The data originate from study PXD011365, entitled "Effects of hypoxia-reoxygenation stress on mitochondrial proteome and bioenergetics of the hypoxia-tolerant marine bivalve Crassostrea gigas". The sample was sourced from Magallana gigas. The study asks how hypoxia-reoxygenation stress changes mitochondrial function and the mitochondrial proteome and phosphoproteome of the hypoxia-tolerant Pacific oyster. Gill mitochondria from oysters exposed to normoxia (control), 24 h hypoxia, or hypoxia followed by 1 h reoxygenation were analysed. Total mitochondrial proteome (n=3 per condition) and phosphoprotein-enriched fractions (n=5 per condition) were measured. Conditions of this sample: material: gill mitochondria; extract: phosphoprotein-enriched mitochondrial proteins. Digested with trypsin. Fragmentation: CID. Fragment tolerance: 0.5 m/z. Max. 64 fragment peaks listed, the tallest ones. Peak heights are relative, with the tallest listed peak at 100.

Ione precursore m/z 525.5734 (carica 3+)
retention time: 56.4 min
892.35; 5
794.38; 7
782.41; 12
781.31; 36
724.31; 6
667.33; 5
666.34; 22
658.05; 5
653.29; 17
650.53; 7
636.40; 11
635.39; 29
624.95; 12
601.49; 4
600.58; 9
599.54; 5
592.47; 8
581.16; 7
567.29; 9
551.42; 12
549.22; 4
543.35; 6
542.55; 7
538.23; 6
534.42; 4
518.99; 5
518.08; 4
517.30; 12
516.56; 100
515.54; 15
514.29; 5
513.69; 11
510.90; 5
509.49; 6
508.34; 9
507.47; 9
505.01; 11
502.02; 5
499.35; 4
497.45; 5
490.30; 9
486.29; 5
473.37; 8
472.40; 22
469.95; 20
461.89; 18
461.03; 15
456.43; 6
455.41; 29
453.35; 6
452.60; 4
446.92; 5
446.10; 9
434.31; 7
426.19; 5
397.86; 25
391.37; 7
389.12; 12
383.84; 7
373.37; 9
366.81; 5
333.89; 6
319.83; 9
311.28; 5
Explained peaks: 538.23 = y4; 653.29 = y5 +D; 724.31 = y6 +A; 781.31 = y7 +G; 455.41 = y8^2+ +Q; 505.01 = y9^2+ +V; 567.29 = b5; 666.34 = b6 +V; 794.38 = b7 +Q; 397.86 = b7^2+; 461.89 = b9^2+ +GA; 549.22 = b5-H2O; 667.33 = b6 13C; 782.41 = y7 13C
Sequence: NDHSIVQGADFDEK (near certain)
PTMs: none; Calculated mass: 1573.7009 Da; Mass error: -1.6 ppm; Cleavages seen: 6 of 13; Neutral mass: 1573.698 Da; Stretches of unproven order: N1-I5, F11-K14